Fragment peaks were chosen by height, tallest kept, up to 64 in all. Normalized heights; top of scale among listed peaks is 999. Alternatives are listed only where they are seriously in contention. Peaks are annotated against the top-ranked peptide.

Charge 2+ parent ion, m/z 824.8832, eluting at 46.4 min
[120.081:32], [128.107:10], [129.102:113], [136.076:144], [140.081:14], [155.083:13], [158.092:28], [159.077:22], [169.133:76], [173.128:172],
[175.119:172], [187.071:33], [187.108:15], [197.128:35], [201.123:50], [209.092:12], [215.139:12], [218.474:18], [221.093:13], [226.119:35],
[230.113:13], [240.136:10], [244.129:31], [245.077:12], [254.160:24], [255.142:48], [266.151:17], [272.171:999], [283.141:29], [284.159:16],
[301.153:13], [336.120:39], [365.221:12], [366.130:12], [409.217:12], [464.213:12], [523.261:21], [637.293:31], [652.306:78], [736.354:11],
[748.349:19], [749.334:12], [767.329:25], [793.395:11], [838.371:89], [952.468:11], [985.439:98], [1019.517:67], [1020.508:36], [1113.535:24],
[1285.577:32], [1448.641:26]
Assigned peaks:
y1 +R	175.119
y3 +FS	409.217
y4 +N	523.261
y5 +E	652.306
y6 +D	767.329
y7 +A	838.371
y8 +F	985.439
y9 +K	1113.535
y11 +GD	1285.577
y12 +Y	1448.641
b2 +SI	201.123
y1-NH3	158.092
a2	173.128
int YGD	336.120
int YGDK	464.213
immonium F	120.081
immonium Y	136.076
Sequence: SIYGDKFADENFSR
How sure: 0.99
Mods: none
Formula: C73H105N19O25
Theoretical neutral mass: 1647.7529 Da
Mass error: -0.6 ppm
Matched intensity: 36%
Stretches of unproven order: S1-I2, G4-D5, F12-S13

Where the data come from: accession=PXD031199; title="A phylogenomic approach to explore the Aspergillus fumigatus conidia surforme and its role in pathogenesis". Trypsin shaving of 1e9 conidia for 5 min at 37 C, filtered, acidified, dried; nanoLC (C18, 90 min gradient) on Q Exactive HF, Top15 DDA, positive mode. Conditions of this sample: material: conidial surface peptides (trypsin shaving); medium: potato dextrose agar. Enzyme used for proteolysis: trypsin. Data were collected on Q Exactive HF.